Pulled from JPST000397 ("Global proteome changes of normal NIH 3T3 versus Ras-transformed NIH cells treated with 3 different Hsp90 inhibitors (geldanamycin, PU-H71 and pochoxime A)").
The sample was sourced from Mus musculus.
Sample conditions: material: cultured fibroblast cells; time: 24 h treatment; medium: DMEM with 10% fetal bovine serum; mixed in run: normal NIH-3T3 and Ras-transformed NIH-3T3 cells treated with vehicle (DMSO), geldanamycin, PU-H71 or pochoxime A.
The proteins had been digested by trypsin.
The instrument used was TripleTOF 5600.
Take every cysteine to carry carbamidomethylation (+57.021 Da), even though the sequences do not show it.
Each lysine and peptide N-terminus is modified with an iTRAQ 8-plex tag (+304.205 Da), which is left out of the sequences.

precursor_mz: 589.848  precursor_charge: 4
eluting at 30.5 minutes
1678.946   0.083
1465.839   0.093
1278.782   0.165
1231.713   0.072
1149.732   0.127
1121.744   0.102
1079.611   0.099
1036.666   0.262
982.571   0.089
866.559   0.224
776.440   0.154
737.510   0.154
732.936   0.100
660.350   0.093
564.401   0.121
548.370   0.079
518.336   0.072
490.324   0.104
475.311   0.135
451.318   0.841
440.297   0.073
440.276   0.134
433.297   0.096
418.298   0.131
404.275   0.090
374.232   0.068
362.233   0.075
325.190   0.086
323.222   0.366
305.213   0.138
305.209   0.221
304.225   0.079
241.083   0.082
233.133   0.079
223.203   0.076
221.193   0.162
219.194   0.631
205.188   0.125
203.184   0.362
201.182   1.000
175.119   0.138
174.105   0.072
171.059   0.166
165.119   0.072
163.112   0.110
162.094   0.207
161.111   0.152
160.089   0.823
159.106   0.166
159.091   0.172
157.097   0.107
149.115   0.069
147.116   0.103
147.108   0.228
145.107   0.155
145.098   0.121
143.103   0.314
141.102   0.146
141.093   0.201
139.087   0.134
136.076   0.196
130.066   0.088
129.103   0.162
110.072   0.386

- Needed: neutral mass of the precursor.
  2355.363 Da = 4 × (m/z − 1.00728).

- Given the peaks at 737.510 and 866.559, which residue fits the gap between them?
  A gap of 129.049 fits glutamate (E), residue mass 129.043.

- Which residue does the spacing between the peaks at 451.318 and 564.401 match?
  The interval measures 113.083 and matches leucine or isoleucine (L/I), residue mass 113.084.

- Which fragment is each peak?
  y1 +K at 451.32, y2 +L at 564.40, b1 +K at 737.51, b2 +E at 866.56, b3(2+) +L at 490.32, b4 +G at 1036.67, b5 +L at 1149.73, b6 +E at 1278.78, b8(2+) +EG at 732.94, b10 +VD at 1678.95, y4-NH3 at 776.44, a5 at 1121.74, tag ion at 305.21

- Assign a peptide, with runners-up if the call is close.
  KELGLEEGVDNLK
Reliability: confident, 99%

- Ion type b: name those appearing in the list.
  b1, b2, b3, b4, b5, b6, b8 and b10.

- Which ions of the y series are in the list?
  y1 and y2.

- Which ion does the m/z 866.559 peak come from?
  m/z 866.559 = b2; the first 2 residues (KE), charge 1+.

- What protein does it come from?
  DnaJ homolog subfamily C member 9 (Dnajc9, Q91WN1), residues 205 to 217.